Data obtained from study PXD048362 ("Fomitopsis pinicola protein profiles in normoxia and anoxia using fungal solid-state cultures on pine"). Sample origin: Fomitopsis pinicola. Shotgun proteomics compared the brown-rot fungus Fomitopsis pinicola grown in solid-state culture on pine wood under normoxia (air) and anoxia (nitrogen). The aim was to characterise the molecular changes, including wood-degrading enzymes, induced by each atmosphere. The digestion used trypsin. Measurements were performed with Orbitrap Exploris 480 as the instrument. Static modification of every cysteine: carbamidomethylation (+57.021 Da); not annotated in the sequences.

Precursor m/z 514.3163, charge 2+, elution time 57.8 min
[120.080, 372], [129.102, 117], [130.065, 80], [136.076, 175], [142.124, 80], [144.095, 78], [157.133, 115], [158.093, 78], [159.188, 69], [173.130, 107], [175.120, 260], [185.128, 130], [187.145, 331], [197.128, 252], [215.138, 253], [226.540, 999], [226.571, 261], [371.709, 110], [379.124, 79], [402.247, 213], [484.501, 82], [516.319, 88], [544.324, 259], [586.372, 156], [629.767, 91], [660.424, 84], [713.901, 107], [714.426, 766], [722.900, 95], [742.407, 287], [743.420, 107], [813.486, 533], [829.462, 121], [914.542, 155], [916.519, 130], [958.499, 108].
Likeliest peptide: LTVGLANLAR
Reliability: 99%
Alternative assignments: none close
Mass error: -0.5 ppm
Share of listed intensity explained: 39%
Backbone bonds with an ion: 5 of 9
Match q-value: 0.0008
Fragment ions:
[120.080, 372] (?), [129.102, 117] (?), [130.065, 80] (?), [136.076, 175] (?), [142.124, 80] (?), [144.095, 78] (?), [157.133, 115] (?), [158.093, 78] (y1-NH3), [159.188, 69] (?), [173.130, 107] (?), [175.120, 260] (y1), [185.128, 130] (?), [187.145, 331] (a2), [197.128, 252] (b2-H2O), [215.138, 253] (b2), [226.540, 999] (?), [226.571, 261] (?), [371.709, 110] (?), [379.124, 79] (?), [402.247, 213] (?), [484.501, 82] (?), [516.319, 88] (?), [544.324, 259] (y5), [586.372, 156] (?), [629.767, 91] (?), [660.424, 84] (?), [713.901, 107] (?), [714.426, 766] (y7), [722.900, 95] (?), [742.407, 287] (?), [743.420, 107] (?), [813.486, 533] (y8), [829.462, 121] (?), [914.542, 155] (y9), [916.519, 130] (?), [958.499, 108] (?).